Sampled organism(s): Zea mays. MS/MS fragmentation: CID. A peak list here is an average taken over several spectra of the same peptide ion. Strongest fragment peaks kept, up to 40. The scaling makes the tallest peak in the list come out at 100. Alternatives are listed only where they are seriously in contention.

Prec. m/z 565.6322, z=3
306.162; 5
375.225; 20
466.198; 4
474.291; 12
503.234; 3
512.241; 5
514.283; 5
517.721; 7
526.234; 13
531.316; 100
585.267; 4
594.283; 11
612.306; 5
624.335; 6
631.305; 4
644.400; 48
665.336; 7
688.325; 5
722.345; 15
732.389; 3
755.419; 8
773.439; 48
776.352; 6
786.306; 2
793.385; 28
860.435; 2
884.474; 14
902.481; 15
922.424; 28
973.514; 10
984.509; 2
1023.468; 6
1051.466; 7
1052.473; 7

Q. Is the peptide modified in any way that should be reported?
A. No modification to report.

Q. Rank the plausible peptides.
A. KHAQEQAEELGVSLR - almost certain, 99%

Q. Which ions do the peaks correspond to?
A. y3 375.225, HAQE internal 466.198, y4 474.291, y5-NH3 514.283, b9-NH3^2+ 517.721, b9^2+ 526.234, y5 531.316, b5 594.283, y6 644.400, b6 722.345, y7-H2O 755.419, y7 773.439, b7-NH3 776.352, b7 793.385, y8-H2O 884.474, y8 902.481, b8 922.424, y9 973.514, a9 1023.468, b9 1051.466, b9 13C 1052.473

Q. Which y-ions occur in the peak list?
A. y3, y4, y5, y6, y7, y8 and y9.